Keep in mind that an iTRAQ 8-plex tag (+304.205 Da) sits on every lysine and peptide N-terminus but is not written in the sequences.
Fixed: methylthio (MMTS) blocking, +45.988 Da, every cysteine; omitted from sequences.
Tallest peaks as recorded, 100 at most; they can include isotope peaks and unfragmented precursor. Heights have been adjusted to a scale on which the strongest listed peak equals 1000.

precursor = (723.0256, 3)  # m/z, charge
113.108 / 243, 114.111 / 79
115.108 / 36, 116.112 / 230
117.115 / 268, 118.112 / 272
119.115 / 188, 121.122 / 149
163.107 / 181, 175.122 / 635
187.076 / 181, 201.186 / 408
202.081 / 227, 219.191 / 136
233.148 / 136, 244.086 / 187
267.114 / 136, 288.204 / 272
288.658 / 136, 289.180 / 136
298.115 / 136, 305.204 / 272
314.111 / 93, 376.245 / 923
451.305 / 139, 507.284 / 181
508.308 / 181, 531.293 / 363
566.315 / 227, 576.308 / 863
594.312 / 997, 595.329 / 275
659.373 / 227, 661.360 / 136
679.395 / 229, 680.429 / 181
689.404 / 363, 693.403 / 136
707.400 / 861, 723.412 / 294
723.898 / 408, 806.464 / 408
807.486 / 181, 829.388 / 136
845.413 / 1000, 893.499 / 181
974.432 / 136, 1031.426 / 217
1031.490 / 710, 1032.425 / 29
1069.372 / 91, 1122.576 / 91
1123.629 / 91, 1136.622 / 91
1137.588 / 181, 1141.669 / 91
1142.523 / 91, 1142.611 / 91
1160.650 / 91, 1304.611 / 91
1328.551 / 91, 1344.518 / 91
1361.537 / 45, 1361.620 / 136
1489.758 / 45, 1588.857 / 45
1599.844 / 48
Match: AMSLVSNEGEGEQNEIR
Conf.: very high
Formula: C81[13C]7H147N26[15N]O34S | Matched intensity: 62% | Backbone bonds with an ion: 12 of 16 | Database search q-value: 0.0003 | Neutral mass: 2166.055 Da
Fragment matches:
- reporter, 113.108
- reporter, 114.111
- reporter, 115.108
- reporter, 116.112
- reporter, 117.115
- reporter, 118.112
- reporter, 119.115
- reporter, 121.122
- y1+, 175.122
- SN internal, 202.081
- y2+, 288.204
- b1+, 376.245
- b2+, 507.284
- y4+, 531.293
- a3+, 566.315
- b3-H2O+, 576.308
- b3+, 594.312
- b4-H2O+, 689.404
- b4+, 707.400
- b5+, 806.464
- y7+, 845.413
- b6+, 893.499
- y8+, 974.432
- y9+, 1031.490
- y10-H2O+, 1142.523
- b10-H2O+, 1304.611

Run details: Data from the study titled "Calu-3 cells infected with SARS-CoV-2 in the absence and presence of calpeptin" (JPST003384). organism=Homo sapiens. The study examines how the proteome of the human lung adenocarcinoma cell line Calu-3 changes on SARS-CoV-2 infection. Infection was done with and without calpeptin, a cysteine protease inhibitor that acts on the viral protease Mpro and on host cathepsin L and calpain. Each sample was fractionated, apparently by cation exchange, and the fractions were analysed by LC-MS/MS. Sample details: strain: Calu-3; material: cells. The enzyme used for digestion was trypsin. Recorded on TripleTOF 5600.